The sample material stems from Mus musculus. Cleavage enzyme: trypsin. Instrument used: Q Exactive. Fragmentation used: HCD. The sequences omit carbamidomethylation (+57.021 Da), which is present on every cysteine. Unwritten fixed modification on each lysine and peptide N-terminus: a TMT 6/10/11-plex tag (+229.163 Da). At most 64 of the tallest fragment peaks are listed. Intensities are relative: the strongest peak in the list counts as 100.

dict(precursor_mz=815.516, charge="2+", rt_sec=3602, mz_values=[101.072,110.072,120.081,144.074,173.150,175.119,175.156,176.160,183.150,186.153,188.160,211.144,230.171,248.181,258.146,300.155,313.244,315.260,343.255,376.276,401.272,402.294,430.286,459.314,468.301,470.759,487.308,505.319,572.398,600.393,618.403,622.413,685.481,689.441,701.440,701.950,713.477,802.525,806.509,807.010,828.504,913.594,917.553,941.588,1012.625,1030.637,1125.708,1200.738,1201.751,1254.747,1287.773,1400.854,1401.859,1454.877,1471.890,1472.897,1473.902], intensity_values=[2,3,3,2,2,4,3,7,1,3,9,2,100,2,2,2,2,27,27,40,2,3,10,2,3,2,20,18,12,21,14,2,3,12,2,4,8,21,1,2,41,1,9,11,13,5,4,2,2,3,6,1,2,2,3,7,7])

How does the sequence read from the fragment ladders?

The 2+ precursor ion, m/z 815.516, has neutral mass 1629.017 Da.

For the y series, read from the C-terminus and start from water plus a proton (19.018):
y1 376.276: +357.258 = K(+229.16)
y2 505.319: +129.043 = E
y3 618.403: +113.084 = L/I
y4 689.441: +71.038 = A
y5 802.525: +113.084 = L/I
y6 917.553: +115.028 = D
y7 1030.637: +113.084 = L/I
y9 1200.738: +170.101 = a gap that may be A + V, or G + L/I (this step gives no order)
y10 1287.773: +87.035 = S
Going from the last y ion to the whole peptide (MH+): 342.25 = L/I with the terminal +229.16

The b ladder begins at 1.007 (a proton) and is read from the N-terminus:
b1 343.255: +342.248 = L/I with the terminal +229.16
b2 430.286: +87.031 = S
b3 487.308: +57.022 = G
b4 600.393: +113.085 = L/I
b5 713.477: +113.084 = L/I
b6 828.504: +115.027 = D
b7 941.588: +113.084 = L/I
b8 1012.625: +71.037 = A
b9 1125.708: +113.083 = L/I
b10 1254.747: +129.039 = E
Remaining mass between the last b ion and MH+ - H2O: 357.27 = K(+229.16)

The spectrum matches LSGLLDLALEK, whose calculated mass is 1629.012 Da. Caveat: nothing in these steps tells L from I.

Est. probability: 99%
Identified fragments: whole tag 230.17; SGL internal 258.15; DLA internal 300.16; a1 315.26; b1 343.26; y1 376.28; a2 402.29; b2 430.29; a3 459.31; b3 487.31; y2 505.32; a4 572.40; b4 600.39; y3 618.40; a5 685.48; y4 689.44; b5 713.48; y5 802.53; prec-H2O++ 806.51; prec-H2O++ M+1 807.01; b6 828.50; a7 913.59; y6 917.55; b7 941.59; b8 1012.63; y7 1030.64; b9 1125.71; y9 1200.74; y9 M+1 1201.75; b10 1254.75; y10 1287.77